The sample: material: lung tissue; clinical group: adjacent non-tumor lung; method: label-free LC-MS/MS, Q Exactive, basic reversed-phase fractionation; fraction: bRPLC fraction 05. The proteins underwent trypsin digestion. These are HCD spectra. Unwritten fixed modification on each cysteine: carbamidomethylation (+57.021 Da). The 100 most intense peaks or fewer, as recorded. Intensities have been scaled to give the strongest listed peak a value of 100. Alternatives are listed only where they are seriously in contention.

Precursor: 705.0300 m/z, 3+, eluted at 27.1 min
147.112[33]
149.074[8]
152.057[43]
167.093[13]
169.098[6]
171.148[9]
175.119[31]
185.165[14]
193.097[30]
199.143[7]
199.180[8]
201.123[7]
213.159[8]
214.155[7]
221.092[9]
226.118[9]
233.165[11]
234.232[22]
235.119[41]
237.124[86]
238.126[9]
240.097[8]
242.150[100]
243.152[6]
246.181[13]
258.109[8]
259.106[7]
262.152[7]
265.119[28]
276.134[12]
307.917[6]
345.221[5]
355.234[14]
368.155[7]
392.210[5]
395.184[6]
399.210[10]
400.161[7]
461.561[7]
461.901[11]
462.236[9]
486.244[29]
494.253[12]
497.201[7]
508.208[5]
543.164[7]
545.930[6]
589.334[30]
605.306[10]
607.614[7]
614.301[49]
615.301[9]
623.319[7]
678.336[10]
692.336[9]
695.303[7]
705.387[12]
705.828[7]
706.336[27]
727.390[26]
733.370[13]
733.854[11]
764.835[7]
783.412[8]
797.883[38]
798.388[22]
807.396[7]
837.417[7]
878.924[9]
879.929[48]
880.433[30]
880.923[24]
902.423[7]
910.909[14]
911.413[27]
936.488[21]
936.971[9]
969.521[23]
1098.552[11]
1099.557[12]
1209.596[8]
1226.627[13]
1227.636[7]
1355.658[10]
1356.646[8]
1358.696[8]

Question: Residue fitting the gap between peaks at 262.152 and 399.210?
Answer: The distance between the peaks is 137.058, which fits the residue mass of histidine (H), 137.059.

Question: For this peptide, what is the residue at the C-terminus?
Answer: Residue: arginine (R).

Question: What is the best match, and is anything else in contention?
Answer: [+43.0058]-VVIFQQEQENKIQSHSR (confident)

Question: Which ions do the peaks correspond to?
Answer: y1 175.119, y2 262.152, y3 399.210, y4 486.244, y5 614.301, y6 727.390, y8 969.521, y9 1098.552, y10 1226.627, y11 1355.658, y11 2+ 678.336, y14 2+ 879.929, b2 242.150, b3 355.234, y10-NH3 1209.596, y10-NH3 2+ 605.306, y12-H2O 2+ 733.370, y12-NH3 2+ 733.854, y13-NH3 2+ 797.883, a2 214.155, internal-VI-CO 185.165, internal-VI 213.159, internal-QE-H2O 240.097, internal-QE 258.109, internal-FQ 276.134, b2 13C 243.152, y5 13C 615.301, y13-NH3 2+ 13C 798.388, y14 2+ 13C 880.433, y9 13C 1099.557, y10 13C 1227.636

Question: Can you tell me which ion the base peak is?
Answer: m/z 242.150 is identified as b2, representing the first 2 residues (VV), charge 1+.

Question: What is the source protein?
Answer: Serine/threonine-protein phosphatase 2A 55 kDa regulatory subunit B alpha isoform (PPP2R2A, P63151), residues 52 to 68.

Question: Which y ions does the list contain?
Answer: y1, y2, y3, y4, y5, y6, y8, y9, y10, y11 and y14.